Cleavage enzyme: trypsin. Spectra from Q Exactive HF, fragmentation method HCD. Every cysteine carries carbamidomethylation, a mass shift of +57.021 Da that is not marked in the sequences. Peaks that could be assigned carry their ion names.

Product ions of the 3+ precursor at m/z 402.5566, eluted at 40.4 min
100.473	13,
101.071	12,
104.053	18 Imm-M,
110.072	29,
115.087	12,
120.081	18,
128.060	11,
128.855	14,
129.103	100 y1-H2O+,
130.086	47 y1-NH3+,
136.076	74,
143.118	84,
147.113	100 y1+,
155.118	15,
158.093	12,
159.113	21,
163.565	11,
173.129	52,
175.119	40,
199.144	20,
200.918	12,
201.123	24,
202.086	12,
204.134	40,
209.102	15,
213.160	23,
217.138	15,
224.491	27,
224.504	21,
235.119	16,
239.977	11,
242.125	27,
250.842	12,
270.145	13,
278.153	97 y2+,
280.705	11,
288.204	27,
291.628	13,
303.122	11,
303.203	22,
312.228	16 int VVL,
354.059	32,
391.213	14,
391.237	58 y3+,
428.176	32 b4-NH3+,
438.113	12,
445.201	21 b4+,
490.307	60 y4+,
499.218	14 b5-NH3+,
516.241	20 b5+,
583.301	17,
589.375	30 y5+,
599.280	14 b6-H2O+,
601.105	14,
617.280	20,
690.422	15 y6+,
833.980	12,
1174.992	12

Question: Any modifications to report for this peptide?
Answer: No, there is none to report.

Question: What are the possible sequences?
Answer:
#1 KDSNATVVLMK	99%

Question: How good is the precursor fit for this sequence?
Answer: The theoretical value, m/z 402.5568, yields a relative error of -0.5 ppm.

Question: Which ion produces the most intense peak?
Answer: Ion: y1+. m/z: 147.113. Corresponds to the last residue (K), charge 1+.

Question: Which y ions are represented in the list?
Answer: y1, y2, y3, y4, y5 and y6.